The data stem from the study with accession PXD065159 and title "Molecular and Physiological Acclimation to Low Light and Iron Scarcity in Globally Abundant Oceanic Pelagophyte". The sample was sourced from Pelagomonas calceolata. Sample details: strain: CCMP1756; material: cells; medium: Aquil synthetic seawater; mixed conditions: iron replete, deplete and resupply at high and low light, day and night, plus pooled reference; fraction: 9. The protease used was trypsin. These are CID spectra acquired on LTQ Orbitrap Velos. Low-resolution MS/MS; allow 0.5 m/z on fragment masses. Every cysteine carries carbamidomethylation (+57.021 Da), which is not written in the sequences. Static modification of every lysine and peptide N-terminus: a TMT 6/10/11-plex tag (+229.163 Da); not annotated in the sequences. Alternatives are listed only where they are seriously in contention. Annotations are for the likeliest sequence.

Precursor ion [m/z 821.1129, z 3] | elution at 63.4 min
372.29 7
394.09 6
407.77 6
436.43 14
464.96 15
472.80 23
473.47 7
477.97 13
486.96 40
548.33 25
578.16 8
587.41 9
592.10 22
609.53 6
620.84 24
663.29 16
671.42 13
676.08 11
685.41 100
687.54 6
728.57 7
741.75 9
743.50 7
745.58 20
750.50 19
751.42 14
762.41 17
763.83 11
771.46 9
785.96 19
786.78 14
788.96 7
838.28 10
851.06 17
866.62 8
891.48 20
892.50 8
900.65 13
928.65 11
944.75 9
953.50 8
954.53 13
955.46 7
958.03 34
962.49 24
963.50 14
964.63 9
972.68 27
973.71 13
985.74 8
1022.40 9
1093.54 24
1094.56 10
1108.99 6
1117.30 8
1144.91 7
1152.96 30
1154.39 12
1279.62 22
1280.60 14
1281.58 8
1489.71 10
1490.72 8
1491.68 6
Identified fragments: 548.33 [y4], 663.29 [y5 +D], 762.41 [y6 +V], 891.48 [y7 +E], 962.49 [y8 +A], 1093.54 [y9 +M], 1279.62 [y11 +GE], 1489.71 [y13 +PL], 745.58 [y13 2+], 587.41 [b1 +K], 743.50 [b3 +VG], 372.29 [b3 2+], 407.77 [b4 2+ +A], 436.43 [b5 2+ +G], 972.68 [b6 +T], 486.96 [b6 2+], 592.10 [b8 2+ +PL], 620.84 [b9 2+ +G], 685.41 [b10 2+ +E], 750.50 [b11 2+ +M], 785.96 [b12 2+ +A], 1022.40 [b16 2+], 676.08 [b10-H2O 2+], 892.50 [y7 13C], 963.50 [y8 13C], 973.71 [b6 13C], 1094.56 [y9 13C], 1280.60 [y11 13C], 1490.72 [y13 13C]
Possible sequences: {"KVGAGTPLGEMAEVDELMR": "99%"}
Chemical formula: C100[13C]8H183N25[15N]2O33S2
Calculated mass: 2460.3122 Da
Bond coverage: 14 of 18
From protein: DEK C-terminal domain-containing protein (PECAL_3P16750, A0A8J2SF50)
Protein's organism: Pelagomonas calceolata